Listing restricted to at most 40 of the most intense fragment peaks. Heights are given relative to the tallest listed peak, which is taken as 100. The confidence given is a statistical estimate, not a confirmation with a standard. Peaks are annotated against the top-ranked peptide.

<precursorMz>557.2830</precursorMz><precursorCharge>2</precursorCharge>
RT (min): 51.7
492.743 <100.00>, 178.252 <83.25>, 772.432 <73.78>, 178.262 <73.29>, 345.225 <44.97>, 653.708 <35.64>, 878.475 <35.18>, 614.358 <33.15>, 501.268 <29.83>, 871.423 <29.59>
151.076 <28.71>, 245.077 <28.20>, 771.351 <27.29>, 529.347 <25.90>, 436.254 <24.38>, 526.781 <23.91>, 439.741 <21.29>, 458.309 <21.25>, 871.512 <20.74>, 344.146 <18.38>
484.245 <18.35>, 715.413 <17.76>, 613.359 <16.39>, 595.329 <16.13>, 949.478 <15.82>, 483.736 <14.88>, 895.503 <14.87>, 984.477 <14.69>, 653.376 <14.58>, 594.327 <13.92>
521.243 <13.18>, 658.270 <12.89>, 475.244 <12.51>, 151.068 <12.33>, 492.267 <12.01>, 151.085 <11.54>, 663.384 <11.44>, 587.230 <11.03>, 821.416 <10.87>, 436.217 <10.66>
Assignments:
| m/z | ion |
|---|---|
| 871.423 | y7 |
| 436.217 | y7²⁺ |
| 594.327 | b5 |
Assignment: LELHTEPM[Oxidation]K
Confidence in the match: fair
Alternative assignments: none in contention
Neutral mass: 1112.551 Da

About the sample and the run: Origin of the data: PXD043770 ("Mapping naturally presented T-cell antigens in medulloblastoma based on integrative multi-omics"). The specimen is from Homo sapiens. Conditions of this sample: material: brain tumor tissue; clinical group: medulloblastoma; extract: HLA class I immunoprecipitation (W6/32). Digestion protocol: none (no protease). Acquisition details: instrument Orbitrap Fusion Lumos, fragmentation CID.